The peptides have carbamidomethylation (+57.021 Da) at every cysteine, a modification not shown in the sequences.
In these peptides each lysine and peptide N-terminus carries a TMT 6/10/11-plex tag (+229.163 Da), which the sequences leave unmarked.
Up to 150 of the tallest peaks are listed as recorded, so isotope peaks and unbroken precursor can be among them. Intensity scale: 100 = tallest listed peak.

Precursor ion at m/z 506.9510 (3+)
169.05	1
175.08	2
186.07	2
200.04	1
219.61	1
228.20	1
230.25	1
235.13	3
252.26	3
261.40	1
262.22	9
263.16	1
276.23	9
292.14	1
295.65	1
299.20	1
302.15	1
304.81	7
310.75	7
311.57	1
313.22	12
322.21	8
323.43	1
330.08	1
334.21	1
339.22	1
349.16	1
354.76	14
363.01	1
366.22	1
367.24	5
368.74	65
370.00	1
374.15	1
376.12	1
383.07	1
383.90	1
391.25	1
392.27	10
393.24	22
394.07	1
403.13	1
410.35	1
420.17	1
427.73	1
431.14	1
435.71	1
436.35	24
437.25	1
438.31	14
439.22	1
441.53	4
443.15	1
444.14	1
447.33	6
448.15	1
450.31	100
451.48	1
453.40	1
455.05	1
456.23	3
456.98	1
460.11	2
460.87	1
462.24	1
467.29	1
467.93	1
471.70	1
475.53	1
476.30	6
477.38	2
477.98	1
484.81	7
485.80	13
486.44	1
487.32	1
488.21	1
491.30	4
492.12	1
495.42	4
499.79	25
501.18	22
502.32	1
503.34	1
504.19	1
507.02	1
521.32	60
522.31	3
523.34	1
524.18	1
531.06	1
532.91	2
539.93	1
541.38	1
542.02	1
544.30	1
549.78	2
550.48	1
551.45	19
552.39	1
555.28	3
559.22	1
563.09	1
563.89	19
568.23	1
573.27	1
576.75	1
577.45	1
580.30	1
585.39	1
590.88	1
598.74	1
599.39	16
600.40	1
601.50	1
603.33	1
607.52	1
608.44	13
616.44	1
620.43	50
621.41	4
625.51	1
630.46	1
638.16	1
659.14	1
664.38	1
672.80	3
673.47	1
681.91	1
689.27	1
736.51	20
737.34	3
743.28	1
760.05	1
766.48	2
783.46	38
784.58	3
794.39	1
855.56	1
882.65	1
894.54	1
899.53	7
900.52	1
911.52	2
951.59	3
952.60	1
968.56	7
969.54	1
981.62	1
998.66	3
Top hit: HALGQYVQAFR, secure
Formula: C67[13C]4H108N19[15N]O17
Error: +0.4 ppm
Backbone bonds with an ion: 10 of 10
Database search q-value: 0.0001
From protein: General transcription factor 3C polypeptide 3 (GTF3C3, Q9Y5Q9)
Organism: Homo sapiens
Annotated peaks: b6^2 (450.31), b5^2 (368.74), y4 (521.32), y5 (620.43), y6 (783.46), b7^2 (499.79), prec-18^3 (501.18), y3 (393.24), b5 (736.51), b8^2 (563.89), b3 (551.45), b9^2 (599.39), b2 (438.31), b4 (608.44), y6^2 (392.27), b3^2 (276.23), y2 (322.21), b6 (899.53), y8 (968.56), b4^2 (304.81), y8^2 (484.81), y5^2 (310.75), b1 (367.24), y5 M+1 (621.41), y6 M+1 (784.58), y7^2 (456.23), y4 M+1 (522.31), b7 (998.66), b5 M+1 (737.34), y7 (911.52), y1 (175.08), b2 M+1 (439.22), y3 M+1 (394.07), b3 M+1 (552.39), b6 M+1 (900.52), y8 M+1 (969.54)

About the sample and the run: Species of origin: Homo sapiens. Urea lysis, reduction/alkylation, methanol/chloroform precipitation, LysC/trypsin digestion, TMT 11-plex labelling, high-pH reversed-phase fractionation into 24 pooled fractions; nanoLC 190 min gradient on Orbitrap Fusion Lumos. Recorded for this sample: run type: fraction series; strain: Jurkat; material: cells; health: T-cell acute lymphoblastic leukemia cell line; time: 4 hours; tmt channels: vehicle (DMSO) x3, ALV1 1 µM, ALV2 1 µM; fraction: 17. Digestion: trypsin. Instrument used: Orbitrap Fusion Lumos. Fragmentation used: CID. Fragment m/z values are accurate only to about 0.5.